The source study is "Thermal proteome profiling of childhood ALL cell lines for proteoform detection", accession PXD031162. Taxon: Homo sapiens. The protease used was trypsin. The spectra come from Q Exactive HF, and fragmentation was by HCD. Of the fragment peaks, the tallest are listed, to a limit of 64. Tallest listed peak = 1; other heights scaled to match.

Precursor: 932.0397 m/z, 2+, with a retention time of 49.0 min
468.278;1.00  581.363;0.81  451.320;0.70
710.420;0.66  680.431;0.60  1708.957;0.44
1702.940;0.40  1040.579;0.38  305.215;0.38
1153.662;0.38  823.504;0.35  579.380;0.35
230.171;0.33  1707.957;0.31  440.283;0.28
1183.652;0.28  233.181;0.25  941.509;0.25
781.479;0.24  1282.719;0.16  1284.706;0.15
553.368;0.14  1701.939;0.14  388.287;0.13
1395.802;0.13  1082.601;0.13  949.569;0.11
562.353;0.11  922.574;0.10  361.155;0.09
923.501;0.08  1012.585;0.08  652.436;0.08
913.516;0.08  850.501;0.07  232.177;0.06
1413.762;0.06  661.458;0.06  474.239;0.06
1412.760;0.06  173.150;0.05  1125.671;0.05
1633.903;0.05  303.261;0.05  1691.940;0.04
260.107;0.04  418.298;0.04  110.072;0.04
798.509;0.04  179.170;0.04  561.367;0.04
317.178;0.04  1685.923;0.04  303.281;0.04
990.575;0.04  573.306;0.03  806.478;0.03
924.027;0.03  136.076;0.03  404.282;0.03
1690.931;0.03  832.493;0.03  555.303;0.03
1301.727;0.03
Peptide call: [TMTpro]-YIVTC[Carbamidomethyl]VIMQK[TMTpro]
ID confidence: high
Mods: a TMTpro tag on the N-terminus, carbamidomethylation on C5 and a TMTpro tag on K10 | Formula: C72[13C]14H145N15[15N]4O21S2 | Monoisotopic mass: 1862.0655 Da | Mass error: -0.3 ppm | Intensity explained: 73% | Bonds covered: 9 of 9 | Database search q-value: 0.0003 | Source protein: Dynein light chain Tctex-type 1 (DYNLT1, P63172) | Protein's organism: Homo sapiens | Measured neutral mass: 1862.065 Da
Peak assignments:
468.278;1.00(b1+)  581.363;0.81(b2+)  451.320;0.70(y1+)
710.420;0.66(y3+)  680.431;0.60(b3+)  1708.957;0.44(?)
1702.940;0.40(?)  1040.579;0.38(b6+)  305.215;0.38(intact tag)
1153.662;0.38(b7+)  823.504;0.35(y4+)  579.380;0.35(y2+)
230.171;0.33(?)  1707.957;0.31(?)  440.283;0.28(a1+)
1183.652;0.28(y7+)  233.181;0.25(?)  941.509;0.25(b5+)
781.479;0.24(b4+)  1282.719;0.16(y8+)  1284.706;0.15(b8+)
553.368;0.14(a2+)  1701.939;0.14(?)  388.287;0.13(?)
1395.802;0.13(y9+)  1082.601;0.13(y6+)  949.569;0.11(?)
562.353;0.11(y2-NH3+)  922.574;0.10(y5+)  361.155;0.09(internal-VTC[Carbamidomethyl])
923.501;0.08(b5-H2O+)  1012.585;0.08(a6+)  652.436;0.08(a3+)
913.516;0.08(a5+)  850.501;0.07(?)  232.177;0.06(?)
1413.762;0.06(b9+ iso1)  661.458;0.06(?)  474.239;0.06(internal-IVTC[Carbamidomethyl])
1412.760;0.06(b9+)  173.150;0.05(?)  1125.671;0.05(a7+)
1633.903;0.05(?)  303.261;0.05(?)  1691.940;0.04(?)
260.107;0.04(internal-C[Carbamidomethyl]V)  418.298;0.04(?)  110.072;0.04(?)
798.509;0.04(?)  179.170;0.04(?)  561.367;0.04(y2-H2O+)
317.178;0.04(?)  1685.923;0.04(?)  303.281;0.04(?)
990.575;0.04(?)  573.306;0.03(?)  806.478;0.03(y4-NH3+)
924.027;0.03(?)  136.076;0.03(imm(Y))  404.282;0.03(?)
1690.931;0.03(?)  832.493;0.03(?)  555.303;0.03(?)
1301.727;0.03(?)